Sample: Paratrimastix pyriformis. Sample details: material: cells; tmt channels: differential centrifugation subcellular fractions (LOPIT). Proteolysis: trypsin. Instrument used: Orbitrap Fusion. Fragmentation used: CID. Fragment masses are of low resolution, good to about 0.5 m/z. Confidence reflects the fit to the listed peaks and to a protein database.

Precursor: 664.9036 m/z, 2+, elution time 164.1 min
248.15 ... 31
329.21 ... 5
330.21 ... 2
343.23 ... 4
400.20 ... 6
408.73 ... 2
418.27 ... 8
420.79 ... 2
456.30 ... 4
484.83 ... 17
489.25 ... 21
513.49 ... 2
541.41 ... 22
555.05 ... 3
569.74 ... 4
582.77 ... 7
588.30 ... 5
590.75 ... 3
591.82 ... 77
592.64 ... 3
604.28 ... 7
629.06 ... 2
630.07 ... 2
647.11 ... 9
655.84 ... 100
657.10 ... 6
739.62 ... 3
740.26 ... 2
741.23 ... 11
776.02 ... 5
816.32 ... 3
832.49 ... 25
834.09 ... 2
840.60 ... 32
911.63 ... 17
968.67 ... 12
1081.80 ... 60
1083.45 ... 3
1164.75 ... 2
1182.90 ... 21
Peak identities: {"248.15": "y2 +TQ", "418.27": "y4 +GL", "489.25": "y5 +A", "588.30": "y6 +V", "816.32": "y8 +DI", "329.21": "b1 +(+229.16)-V", "513.49": "b3 +AL", "741.23": "b5 +DI", "840.60": "b6 +V", "911.63": "b7 +A", "968.67": "b8 +G", "1081.80": "b9 +L", "1182.90": "b10 +T", "343.23": "y3-H2O", "1164.75": "b10-H2O", "655.84": "p-H2O²⁺"}
Likeliest peptide: (+229.16)-VALDIVAGLTQ, probability 0.99
Monoisotopic mass: 1327.7914 Da
Share of listed intensity explained: 61%
Backbone bonds with an ion: 8 of 10
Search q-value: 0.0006
Protein match: NAD(P) transhydrogenase, mitochondrial (PAPYR_8461, B0F474)
Residues: 489-499